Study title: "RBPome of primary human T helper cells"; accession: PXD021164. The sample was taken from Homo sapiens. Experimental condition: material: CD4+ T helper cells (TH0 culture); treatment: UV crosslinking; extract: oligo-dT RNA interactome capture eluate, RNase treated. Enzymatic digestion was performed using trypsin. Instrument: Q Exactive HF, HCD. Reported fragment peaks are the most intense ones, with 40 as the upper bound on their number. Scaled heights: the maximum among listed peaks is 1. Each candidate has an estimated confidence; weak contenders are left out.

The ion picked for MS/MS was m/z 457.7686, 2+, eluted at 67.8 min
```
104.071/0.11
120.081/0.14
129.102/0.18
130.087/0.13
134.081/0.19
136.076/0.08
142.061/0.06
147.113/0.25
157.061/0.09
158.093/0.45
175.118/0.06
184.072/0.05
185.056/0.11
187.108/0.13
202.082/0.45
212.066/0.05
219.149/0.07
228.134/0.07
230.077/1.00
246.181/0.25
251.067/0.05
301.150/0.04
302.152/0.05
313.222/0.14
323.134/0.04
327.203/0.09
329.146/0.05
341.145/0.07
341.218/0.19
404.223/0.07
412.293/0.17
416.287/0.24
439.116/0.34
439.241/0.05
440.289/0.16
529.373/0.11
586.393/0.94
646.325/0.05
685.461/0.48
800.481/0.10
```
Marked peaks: 230.077 (b2+), 586.393 (y6+), 685.461 (y7+), 202.082 (a2+), 147.113 (y1+), 246.181 (y2+), 416.287 (y4+), 341.218 (int. GLGL), 129.102 (y1-H2O+), 130.087 (y1-NH3+), 529.373 (y5+), 800.481 (y8+), 327.203 (int. VGLG), 228.134 (int. GLG), 212.066 (b2-H2O+), 329.146 (b3+), 301.150 (a3+)
Likeliest peptide: [+57.0215]-GDVGLGLVK (likely); else GD[+57.0215]VGLGLVK (long shot)
Positional isomers that this scan does not fully resolve.
Organism: Homo sapiens
Measured neutral mass: 913.523 Da